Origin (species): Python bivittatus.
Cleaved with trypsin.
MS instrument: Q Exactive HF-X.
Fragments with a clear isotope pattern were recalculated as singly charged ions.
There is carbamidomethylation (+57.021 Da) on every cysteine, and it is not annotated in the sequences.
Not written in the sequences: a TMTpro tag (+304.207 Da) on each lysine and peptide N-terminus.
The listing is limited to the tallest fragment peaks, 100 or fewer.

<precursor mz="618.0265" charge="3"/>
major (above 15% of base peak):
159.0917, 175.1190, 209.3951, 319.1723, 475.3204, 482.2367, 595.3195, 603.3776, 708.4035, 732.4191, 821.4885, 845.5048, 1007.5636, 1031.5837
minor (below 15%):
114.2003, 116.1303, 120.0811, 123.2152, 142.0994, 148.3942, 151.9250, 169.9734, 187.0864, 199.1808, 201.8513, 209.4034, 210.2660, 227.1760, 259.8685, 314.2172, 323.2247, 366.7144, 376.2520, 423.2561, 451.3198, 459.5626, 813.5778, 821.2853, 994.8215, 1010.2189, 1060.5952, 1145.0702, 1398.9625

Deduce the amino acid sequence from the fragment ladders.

The precursor sits at m/z 618.0265 with charge 3+, so the neutral mass is 1851.058 Da.

y series, read from the C-terminus, starting from water plus a proton (19.018):
y1 175.1190: +156.1012 = R
y3 319.1723: +144.0533 = a gap that could be G + S
y4 482.2367: +163.0644 = Y
y5 595.3195: +113.0828 = L/I
y6 708.4035: +113.0840 = L/I
y7 821.4885: +113.0850 = L/I
y8 1007.5636: +186.0751 = W
Intact peptide (MH+) less the final y ion: 844.50 = a gap, left open

We read the b series from the N-terminus, starting from a proton (1.007):
b1 376.2520: +375.2447 = A with the terminal +304.21
b2 475.3204: +99.0684 = V
b3 603.3776: +128.0572 = Q
b4 732.4191: +129.0415 = E
b5 845.5048: +113.0857 = L/I
b6 1031.5837: +186.0789 = W

Together the steps give AVQELWLLLY<144.0533>R, with each open stretch written as its mass. Leu and Ile weigh the same, so both are written L.

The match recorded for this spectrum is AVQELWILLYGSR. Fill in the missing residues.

GS accounts for the 144.0533 gap (calc. 144.053).
The whole peptide comes to 1851.058 Da, against 1851.058 measured.

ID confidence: confident
Annotated peaks: imm. W = 159.0917, y1 = 175.1190, IL-CO internal = 199.1808, IL internal = 227.1760, y3 = 319.1723, b1 = 376.2520, b2 = 475.3204, y4 = 482.2367, y5 = 595.3195, b3 = 603.3776, y6 = 708.4035, b4 = 732.4191, y7 = 821.4885, b5 = 845.5048, y8 = 1007.5636, b6 = 1031.5837